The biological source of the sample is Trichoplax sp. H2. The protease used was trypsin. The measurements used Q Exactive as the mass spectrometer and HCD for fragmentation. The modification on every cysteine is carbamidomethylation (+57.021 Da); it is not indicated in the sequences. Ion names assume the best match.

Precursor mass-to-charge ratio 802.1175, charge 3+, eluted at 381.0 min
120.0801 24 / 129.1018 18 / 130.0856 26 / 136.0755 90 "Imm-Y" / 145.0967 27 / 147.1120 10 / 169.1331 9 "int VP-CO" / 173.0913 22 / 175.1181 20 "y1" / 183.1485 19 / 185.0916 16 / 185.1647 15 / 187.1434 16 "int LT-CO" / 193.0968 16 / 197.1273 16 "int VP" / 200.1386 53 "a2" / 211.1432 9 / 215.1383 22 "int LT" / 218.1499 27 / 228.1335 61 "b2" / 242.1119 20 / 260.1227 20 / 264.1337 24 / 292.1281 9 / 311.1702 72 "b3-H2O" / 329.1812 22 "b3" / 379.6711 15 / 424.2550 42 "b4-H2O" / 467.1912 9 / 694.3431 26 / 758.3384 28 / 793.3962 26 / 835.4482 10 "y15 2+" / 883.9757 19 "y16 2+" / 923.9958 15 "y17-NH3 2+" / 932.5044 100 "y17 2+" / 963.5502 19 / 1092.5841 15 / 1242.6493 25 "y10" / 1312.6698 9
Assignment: NLTIVPPGTGIVHQVNLEYLAR
ID confidence: probable
Runners-up: none
PTMs: none
Formula: C109H178N30O31
Precursor mass error: +1.3 ppm
From protein: Cytoplasmic aconitate hydratase (TRIADDRAFT_63287, B3RTH5)
Observed mass: 2403.331 Da
Order not shown by the fragments: N1-L2, I4-V5, G8-V12, H13-A21